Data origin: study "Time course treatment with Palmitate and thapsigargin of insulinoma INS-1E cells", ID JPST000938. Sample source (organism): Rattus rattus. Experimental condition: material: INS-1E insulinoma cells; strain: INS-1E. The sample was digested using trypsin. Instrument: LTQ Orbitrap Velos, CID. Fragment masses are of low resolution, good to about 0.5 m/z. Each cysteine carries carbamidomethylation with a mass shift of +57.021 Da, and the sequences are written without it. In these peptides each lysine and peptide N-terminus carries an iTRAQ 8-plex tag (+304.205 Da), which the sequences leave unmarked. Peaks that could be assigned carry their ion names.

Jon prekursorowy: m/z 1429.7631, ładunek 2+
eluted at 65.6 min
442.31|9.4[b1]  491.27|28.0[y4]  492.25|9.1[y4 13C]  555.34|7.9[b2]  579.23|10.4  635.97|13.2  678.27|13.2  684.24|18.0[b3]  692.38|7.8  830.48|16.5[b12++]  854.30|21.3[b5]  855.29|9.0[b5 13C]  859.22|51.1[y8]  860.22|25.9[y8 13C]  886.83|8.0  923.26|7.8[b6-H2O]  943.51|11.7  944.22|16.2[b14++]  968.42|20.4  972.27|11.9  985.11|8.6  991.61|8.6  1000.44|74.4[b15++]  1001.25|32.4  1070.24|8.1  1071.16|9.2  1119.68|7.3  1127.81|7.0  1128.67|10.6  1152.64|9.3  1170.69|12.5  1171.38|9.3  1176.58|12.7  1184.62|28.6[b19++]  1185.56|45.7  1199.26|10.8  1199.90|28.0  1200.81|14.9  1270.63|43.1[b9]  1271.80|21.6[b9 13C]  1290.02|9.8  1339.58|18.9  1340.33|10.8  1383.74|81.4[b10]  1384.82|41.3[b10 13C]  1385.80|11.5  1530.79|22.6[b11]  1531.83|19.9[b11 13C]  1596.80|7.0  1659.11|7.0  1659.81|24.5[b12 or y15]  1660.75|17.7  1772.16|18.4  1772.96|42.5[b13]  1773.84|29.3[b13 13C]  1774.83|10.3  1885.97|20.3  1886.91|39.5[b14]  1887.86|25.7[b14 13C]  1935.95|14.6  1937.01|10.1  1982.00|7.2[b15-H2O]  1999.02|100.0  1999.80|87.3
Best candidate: HLEGLSEEAIM[Oxidation]ELNLPTGIPIVY (0.99)
Elemental formula: C122[13C]7H208N29[15N]O40S
Precursor mass error: +0.9 ppm
Bonds covered: 12 of 22
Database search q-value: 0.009
Source protein: Phosphoglycerate mutase 1 (Pgam1, P25113)
Location: 196-218
Termini: one end was not made by the enzyme
Residues whose order the peaks leave open: G4-L5, S6-A9, P16-I19, P20-Y23